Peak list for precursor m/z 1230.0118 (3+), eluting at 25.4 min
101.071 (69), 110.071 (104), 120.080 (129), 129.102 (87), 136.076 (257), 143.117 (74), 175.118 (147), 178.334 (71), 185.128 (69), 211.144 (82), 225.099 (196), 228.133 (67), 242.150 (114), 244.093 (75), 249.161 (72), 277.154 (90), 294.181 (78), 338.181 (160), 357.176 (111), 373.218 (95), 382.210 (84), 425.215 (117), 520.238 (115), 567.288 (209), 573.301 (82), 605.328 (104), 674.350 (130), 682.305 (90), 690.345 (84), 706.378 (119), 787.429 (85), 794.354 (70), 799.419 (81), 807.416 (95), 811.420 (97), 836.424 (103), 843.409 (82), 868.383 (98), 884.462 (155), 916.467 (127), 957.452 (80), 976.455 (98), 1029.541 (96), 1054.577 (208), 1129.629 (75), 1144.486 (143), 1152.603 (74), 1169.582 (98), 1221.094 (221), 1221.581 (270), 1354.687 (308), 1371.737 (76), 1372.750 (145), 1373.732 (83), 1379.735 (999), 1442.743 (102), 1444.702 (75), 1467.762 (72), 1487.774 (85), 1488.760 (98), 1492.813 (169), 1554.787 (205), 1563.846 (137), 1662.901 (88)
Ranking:
#1 YLDQLADDKPLAVTAGIGIAVALPLDAVSLNFFTR (0.90)
PTMs: none; Calculated mass: 3686.9923 Da; Mass error: +5.8 ppm; Intensity explained: 40%; Bond coverage: 12 of 34; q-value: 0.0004
Marked peaks: [(101.071, "imm(Q)"), (120.080, "imm(F)"), (136.076, "imm(Y)"), (175.118, "y1"), (228.133, "internal-GIG"), (242.150, "internal-AGI"), (249.161, "a2"), (277.154, "b2"), (357.176, "internal-LDQ"), (520.238, "b4"), (799.419, "b15-17^2"), (836.424, "b16^2"), (884.462, "y7"), (1054.577, "y9"), (1169.582, "y10"), (1379.735, "y12"), (1442.743, "b13"), (1492.813, "y13"), (1563.846, "y14"), (1662.901, "y15")]
Likely also present: HSIMENQMDGSVVLEITAETPR/2 at m/z 1229.10, with b2 225.099, b3 338.181, y3 373.218, y5 573.301, y7 787.429, y8 916.467, y13 1371.737

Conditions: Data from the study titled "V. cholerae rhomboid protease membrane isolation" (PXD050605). Species: Vibrio cholerae O1 biovar El Tor str. N16961. Recorded for this sample: strain: N16961; material: membrane fraction; fraction: gel band 10. The digest was prepared with trypsin. The spectra were recorded on Orbitrap Fusion Lumos.